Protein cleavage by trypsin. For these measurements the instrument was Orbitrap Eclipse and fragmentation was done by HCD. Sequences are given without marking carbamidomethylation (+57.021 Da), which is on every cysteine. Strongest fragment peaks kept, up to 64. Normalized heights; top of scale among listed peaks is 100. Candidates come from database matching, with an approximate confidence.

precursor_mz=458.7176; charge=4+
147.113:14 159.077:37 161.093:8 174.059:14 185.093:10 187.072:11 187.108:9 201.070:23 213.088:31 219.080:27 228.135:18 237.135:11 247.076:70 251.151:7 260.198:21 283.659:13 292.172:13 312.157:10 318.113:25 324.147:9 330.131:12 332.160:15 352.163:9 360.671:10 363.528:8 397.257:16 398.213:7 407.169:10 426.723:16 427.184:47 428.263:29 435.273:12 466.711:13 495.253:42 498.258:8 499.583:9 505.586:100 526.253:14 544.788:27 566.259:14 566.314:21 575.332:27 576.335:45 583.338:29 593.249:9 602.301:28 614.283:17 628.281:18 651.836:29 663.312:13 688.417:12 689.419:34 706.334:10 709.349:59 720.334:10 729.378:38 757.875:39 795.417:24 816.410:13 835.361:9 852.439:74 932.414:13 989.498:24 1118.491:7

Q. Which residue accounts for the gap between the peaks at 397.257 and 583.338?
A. The gap amounts to 186.081; the matching residue is tryptophan (W) at residue mass 186.079.

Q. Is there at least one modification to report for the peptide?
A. No reportable modification.

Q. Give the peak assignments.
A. 147.113 (y1); 260.198 (y2); 397.257 (y3); 583.338 (y4); 292.172 (y4++); 795.417 (y6); 398.213 (y6++); 852.439 (y7); 426.723 (y7++); 989.498 (y8); 495.253 (y8++); 544.788 (y9++); 363.528 (y9+++); 602.301 (y10++); 651.836 (y11++); 709.349 (y12++); 757.875 (y13++); 505.586 (y13+++); 247.076 (b2); 318.113 (b3); 566.314 (y4-NH3); 283.659 (y4-NH3++); 219.080 (a2); 159.077 (internal DA-CO); 185.093 (internal PD-CO); 187.072 (internal DA); 213.088 (internal PD); 237.135 (internal VH); 251.151 (internal HL); 312.157 (internal PDV); 324.147 (internal WH); 330.131 (internal DVD); 352.163 (internal DVH); 407.169 (internal HGPD); 427.184 (internal PDVD); 526.253 (internal PDVDV); 663.312 (internal PDVDVH)

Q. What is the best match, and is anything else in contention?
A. MDAPDVDVHGPDWHLK
Est. probability: 99%
Could also be: none
Further peaks fit a co-eluting peptide: AGVIFPVGR/2 at m/z 458.28, with 228.135 (b3); 428.263 (y4); 575.332 (y5); 688.417 (y6)